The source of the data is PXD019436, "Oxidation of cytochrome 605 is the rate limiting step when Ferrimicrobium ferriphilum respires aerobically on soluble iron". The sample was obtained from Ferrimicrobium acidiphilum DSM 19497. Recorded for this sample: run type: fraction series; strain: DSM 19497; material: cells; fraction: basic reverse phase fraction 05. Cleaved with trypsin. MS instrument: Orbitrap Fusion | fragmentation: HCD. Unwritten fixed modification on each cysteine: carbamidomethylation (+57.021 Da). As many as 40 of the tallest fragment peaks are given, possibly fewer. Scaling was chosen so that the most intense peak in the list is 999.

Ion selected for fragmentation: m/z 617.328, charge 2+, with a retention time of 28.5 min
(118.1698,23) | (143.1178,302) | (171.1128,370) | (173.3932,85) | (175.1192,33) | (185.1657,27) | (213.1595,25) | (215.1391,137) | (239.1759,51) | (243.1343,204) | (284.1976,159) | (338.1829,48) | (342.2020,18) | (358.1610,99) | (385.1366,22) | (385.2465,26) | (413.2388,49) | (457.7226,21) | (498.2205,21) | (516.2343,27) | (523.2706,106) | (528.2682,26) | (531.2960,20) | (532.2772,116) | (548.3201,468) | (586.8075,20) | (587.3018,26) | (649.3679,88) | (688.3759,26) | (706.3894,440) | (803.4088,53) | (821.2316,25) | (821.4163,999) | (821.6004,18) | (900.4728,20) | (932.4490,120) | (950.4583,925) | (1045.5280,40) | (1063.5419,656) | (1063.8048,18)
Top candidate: AVLEDGTPIYR 0.99
Mods: none; Explained intensity: 94%; Cleavages seen: 8 of 10; Species: Ferrimicrobium acidiphilum; Residues whose order the peaks leave open: A1-V2, P8-I9
Peak identities: 143.1178 a2; 171.1128 b2; 175.1192 y1; 185.1657 VL-CO internal; 213.1595 VL internal; 215.1391 LE-CO internal; 243.1343 LE internal; 284.1976 b3; 338.1829 y2; 342.2020 VLE internal; 358.1610 LED internal; 385.2465 a4; 413.2388 b4; 523.2706 y9-H2O++; 528.2682 b5; 531.2960 y4-NH3; 532.2772 y9++; 548.3201 y4; 649.3679 y5; 688.3759 y6-H2O; 706.3894 y6; 803.4088 y7-H2O; 821.4163 y7; 932.4490 y8-H2O; 950.4583 y8; 1045.5280 y9-H2O; 1063.5419 y9